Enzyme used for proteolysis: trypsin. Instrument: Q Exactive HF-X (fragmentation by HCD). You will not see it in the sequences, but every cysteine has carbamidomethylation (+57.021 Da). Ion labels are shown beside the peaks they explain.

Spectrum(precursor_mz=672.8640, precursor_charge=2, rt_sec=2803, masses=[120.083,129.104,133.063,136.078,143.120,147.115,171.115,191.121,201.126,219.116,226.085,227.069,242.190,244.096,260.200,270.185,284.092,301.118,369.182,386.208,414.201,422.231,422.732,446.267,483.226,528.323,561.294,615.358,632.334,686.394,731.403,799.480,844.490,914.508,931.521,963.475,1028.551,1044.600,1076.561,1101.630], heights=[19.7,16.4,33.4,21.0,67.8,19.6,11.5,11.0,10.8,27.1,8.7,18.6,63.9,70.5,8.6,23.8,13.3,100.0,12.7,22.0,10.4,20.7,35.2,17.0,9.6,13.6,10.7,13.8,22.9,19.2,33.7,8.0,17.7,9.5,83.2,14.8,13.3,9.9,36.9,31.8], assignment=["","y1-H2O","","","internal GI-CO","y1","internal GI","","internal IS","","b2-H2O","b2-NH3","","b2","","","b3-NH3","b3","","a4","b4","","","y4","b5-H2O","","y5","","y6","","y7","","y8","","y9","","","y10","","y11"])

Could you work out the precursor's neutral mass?
1343.713 Da = 2 × (m/z − 1.00728).

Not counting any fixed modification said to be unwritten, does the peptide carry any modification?
No modification to report.

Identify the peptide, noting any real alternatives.
DQGISIVADEAVK [confident]

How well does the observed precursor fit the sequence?
The calculated value is m/z 672.8539, and the resulting error is +15.0 ppm.

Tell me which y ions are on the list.
y1, y4, y5, y6, y7, y8, y9, y10 and y11.

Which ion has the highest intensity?
The peak at m/z 301.118 is assigned to b3, which represents the first 3 residues (DQG), charge 1+.